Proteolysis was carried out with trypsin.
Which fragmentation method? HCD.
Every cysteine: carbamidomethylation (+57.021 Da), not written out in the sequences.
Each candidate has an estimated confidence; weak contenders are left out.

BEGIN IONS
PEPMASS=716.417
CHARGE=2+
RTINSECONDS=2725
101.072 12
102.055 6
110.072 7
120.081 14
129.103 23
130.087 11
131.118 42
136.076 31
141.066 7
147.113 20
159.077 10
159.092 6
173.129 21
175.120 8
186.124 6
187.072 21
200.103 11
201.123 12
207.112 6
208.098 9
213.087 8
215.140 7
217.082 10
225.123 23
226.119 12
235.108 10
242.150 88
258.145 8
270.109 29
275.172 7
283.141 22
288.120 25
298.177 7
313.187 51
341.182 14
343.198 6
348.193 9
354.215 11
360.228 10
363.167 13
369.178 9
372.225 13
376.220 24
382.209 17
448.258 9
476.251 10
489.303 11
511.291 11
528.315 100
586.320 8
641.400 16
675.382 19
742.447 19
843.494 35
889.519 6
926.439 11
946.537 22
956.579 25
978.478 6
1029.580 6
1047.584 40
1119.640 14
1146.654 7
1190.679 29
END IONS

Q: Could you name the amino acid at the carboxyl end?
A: Lysine, symbol K.

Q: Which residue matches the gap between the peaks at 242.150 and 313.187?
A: The difference is 71.037, which corresponds to alanine (A), residue mass 71.037.

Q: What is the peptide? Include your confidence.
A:
- IQAYLTTLPANVK, 99%

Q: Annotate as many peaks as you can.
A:
- 528.315: y5
- 242.150: b2
- 313.187: b3
- 843.494: y8
- 136.076: imm. Y
- 1190.679: y11
- 956.579: y9
- 225.123: b2-NH3
- 129.103: y1-H2O
- 283.141: PAN internal
- 147.113: y1
- 742.447: y7
- 382.209: PANV internal
- 641.400: y6
- 1119.640: y10
- 363.167: QAY internal
- 101.072: imm. Q
- 130.087: y1-NH3
- 200.103: QA internal
- 511.291: y5-NH3
- 235.108: AY internal
- 476.251: b4
- 360.228: y3
- 448.258: a4
- 348.193: AYL internal
- 215.140: LT internal
- 343.198: y3-NH3
- 207.112: AY-CO internal
Likely co-fragmented peptide: GETVTGTIWITQK, 2+, precursor 717.39. Ions: b2 187.072, y2 275.172, b3 288.120, y3 376.220, y4 489.303, y5 675.382, y7 889.519, y8 946.537, y9 1047.584, y10 1146.654